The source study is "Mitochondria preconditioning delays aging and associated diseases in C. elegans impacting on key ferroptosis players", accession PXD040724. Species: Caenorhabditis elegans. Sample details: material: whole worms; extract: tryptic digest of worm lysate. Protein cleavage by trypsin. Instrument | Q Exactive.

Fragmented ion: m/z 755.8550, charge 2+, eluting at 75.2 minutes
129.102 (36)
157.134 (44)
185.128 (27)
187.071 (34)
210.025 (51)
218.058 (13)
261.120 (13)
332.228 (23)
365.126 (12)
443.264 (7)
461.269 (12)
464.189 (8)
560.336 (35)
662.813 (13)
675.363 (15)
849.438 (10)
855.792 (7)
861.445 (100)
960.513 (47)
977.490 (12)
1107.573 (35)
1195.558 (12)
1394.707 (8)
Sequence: GEGC[Carbamidomethyl]FVWDVEGKK 99%
Mods: carbamidomethylation on C4
Monoisotopic mass: 1509.6922 Da
Precursor error: +2.1 ppm
Intensity explained: 67%
Bonds covered: 8 of 12
Protein: Probable ornithine aminotransferase, mitochondrial (oatr-1, Q18040)
Order not fixed by the main ion series: G1-E2, G3-C4, G11-K13
What each peak is:
y7+: 861.445
y8+: 960.513
y1-H2O+: 129.102
y9+: 1107.573
y5+: 560.336
b2+: 187.071
y3+: 332.228
y6+: 675.363
int(GC[Carbamidomethyl]): 218.058
y11++: 662.813
y4+: 461.269
int(GC[Carbamidomethyl]F): 365.126
y4-H2O+: 443.264